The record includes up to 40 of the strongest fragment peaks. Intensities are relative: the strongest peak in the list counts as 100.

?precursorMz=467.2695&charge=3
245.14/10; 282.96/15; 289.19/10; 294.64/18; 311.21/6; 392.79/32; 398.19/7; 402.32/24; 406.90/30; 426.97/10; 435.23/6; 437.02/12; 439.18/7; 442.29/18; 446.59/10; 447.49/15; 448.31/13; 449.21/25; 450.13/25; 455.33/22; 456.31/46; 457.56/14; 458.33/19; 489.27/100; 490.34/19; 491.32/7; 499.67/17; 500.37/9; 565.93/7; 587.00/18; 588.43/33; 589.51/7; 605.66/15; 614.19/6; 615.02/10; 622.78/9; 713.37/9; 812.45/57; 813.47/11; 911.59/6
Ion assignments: 245.14 y_4^2, 289.19 y_2, 402.32 y_3, 406.90 b_7^2, 447.49 b_8-H2O^2, 456.31 b_8^2, 489.27 y_4, 490.34 y_4 M+1, 499.67 b_9^2, 587.00 y_10^2, 588.43 y_5, 589.51 y_5 M+1, 713.37 b_6, 812.45 b_7, 813.47 b_7 M+1, 911.59 b_8
Proposed sequence: LNLKDEVVSINR, 99%
Formula: C60H106N18O20
Theoretical neutral mass: 1398.7831 Da
Mass error: +2.6 ppm
Explained intensity: 56%
Bond coverage: 6 of 11
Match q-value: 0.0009

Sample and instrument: The sample was taken from Granulicella sp. The sample: strain: WH15; genome: CP042596; material: cells (cytosolic protein extract); time: day 4 of growth; medium: PSYL5 medium. Proteins were proteolysed with trypsin. Acquisition details: instrument LTQ Orbitrap Velos, fragmentation CID. Fragment masses are of low resolution, good to about 0.5 m/z.